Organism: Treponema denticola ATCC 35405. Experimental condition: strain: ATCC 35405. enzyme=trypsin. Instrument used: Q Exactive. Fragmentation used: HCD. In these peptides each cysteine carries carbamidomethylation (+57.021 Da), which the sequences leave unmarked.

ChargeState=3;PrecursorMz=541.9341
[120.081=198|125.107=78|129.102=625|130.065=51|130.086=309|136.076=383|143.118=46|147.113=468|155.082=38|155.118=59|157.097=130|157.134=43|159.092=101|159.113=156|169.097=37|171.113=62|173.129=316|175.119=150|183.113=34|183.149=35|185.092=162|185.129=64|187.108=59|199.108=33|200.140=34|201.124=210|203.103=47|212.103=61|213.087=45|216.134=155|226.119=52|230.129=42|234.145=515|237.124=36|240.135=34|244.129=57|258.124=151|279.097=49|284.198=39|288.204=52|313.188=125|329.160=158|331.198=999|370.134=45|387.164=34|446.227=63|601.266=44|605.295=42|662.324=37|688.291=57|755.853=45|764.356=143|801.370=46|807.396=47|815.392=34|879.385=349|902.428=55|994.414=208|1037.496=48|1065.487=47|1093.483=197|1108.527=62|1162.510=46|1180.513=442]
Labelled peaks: y1+ +K (147.113); y2+ +S (234.145); y3+ +P (331.198); y4+ +D (446.227); y10++ (605.295); y13++ +SVD (755.853); b2+ +LS (201.124); b7+ (801.370); y1-H2O+ (129.102); y1-NH3+ (130.086); y2-H2O+ (216.134); y3-H2O+ (313.188); y3-H2O++ (157.097); b2-H2O+ (183.113); a2+ (173.129); internal SV-CO (159.113); internal SV-H2O (169.097); internal PS (185.092); internal SV (187.108); internal DP (213.087); internal YD (279.097); internal DDR (387.164); immonium Y (136.076)
ID: LSVDDRDLTYDPSK
Reliability: almost certain, 99%
PTMs: none | Theoretical neutral mass: 1622.7788 Da | Backbone bonds with an ion: 8 of 13 | Residues the ladder does not order: V3-D4, D5-D7, L8-Y10